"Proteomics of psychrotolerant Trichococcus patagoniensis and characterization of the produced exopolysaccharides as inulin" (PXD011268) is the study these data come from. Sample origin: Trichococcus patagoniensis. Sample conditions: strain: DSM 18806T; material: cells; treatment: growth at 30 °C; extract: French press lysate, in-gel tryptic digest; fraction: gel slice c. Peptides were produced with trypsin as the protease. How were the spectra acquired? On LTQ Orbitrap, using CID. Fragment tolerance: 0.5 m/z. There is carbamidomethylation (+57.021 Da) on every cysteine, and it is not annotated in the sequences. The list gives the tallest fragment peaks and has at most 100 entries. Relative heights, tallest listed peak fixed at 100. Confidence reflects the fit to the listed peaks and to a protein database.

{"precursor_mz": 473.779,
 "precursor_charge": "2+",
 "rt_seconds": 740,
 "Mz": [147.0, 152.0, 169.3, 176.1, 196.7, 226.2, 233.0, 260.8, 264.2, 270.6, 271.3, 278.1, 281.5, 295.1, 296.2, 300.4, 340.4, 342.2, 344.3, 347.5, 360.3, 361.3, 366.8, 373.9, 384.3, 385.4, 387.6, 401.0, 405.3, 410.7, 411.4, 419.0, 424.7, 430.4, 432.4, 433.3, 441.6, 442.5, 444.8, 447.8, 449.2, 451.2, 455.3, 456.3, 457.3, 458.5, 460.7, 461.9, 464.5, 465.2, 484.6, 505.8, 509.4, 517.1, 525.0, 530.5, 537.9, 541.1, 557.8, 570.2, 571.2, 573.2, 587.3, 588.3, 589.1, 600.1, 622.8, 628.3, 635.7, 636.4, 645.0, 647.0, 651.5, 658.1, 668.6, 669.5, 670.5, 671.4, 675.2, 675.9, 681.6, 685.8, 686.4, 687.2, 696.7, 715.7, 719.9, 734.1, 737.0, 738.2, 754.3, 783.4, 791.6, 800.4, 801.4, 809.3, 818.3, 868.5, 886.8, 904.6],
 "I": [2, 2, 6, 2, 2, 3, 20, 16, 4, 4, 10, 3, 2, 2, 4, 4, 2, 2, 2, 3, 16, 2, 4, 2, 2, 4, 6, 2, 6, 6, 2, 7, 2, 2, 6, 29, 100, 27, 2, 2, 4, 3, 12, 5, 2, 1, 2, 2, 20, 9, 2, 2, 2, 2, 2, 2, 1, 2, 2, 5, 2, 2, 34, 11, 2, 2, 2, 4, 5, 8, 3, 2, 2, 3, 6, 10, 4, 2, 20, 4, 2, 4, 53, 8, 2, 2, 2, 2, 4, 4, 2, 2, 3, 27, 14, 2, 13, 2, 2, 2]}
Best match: M(ox)IVGRLNK, 99%
Modifications: oxidation on M1
Chemical formula: C40H75N13O11S
Monoisotopic mass: 945.5430 Da
Backbone bonds with an ion: 3 of 7
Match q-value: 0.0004
Protein's organism: Trichococcus patagoniensis
Neutral mass: 945.543 Da
Residues the ladder does not order: M1-I2, G4-N7
Interpreted peaks:
233.0,a2
360.3,b3
361.3,b3 M+1
464.5,p-H2O²⁺
587.3,y5
588.3,y5 M+1
686.4,y6
687.2,y6 M+1
800.4,b7
801.4,b7 M+1